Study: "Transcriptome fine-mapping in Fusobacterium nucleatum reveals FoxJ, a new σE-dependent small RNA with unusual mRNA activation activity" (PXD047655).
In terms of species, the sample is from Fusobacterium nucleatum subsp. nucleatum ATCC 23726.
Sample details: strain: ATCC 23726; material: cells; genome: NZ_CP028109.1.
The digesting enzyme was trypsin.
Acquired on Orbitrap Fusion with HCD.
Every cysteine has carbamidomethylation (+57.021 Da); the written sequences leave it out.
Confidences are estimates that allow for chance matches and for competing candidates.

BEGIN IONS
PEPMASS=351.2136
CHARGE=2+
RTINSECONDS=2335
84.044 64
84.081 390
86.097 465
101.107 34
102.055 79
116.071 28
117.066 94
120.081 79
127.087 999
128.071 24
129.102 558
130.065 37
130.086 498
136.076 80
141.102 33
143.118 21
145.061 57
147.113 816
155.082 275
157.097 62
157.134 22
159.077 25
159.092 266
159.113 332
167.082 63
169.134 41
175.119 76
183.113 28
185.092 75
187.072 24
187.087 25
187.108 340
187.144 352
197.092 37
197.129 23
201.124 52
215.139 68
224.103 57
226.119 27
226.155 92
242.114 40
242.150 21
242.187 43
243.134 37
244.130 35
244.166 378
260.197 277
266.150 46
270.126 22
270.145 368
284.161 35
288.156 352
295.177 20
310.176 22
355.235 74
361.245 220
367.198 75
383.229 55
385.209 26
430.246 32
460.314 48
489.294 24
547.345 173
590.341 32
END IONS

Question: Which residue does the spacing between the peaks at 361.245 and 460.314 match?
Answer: Here the gap is 99.069, a match for valine (V) with its residue mass of 99.068.

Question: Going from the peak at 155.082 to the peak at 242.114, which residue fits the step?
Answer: Gap: 87.032 | Match: serine (S) | Residue mass: 87.032

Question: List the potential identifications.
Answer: GPSVTIK
Confidence: 0.99
Alternatives: none in contention

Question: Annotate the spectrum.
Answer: 84.081 K-NH3 immonium; 86.097 L/I immonium; 101.107 K immonium; 127.087 a2+; 129.102 y1-H2O+; 130.086 y1-NH3+; 147.113 y1+; 155.082 b2+; 157.097 PS-CO internal; 159.113 SV-CO internal; 167.082 PS-H2O internal; 183.113 VT-H2O internal; 185.092 PS internal; 187.108 SV internal; 187.144 TI-CO internal; 197.129 TI-H2O internal; 201.124 VT internal; 215.139 TI internal; 224.103 b3-H2O+; 242.114 b3+; 242.187 y2-H2O+; 260.197 y2+; 266.150 PSV-H2O internal; 270.145 SVT-H2O internal; 284.161 PSV internal; 288.156 SVT internal; 361.245 y3+; 385.209 PSVT internal; 460.314 y4+; 547.345 y5+

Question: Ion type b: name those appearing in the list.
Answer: b2 and b3.

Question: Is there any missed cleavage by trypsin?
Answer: None present.

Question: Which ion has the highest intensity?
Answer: The signal at m/z 127.087 corresponds to a2+, namely the first 2 residues (GP), charge 1+, minus CO.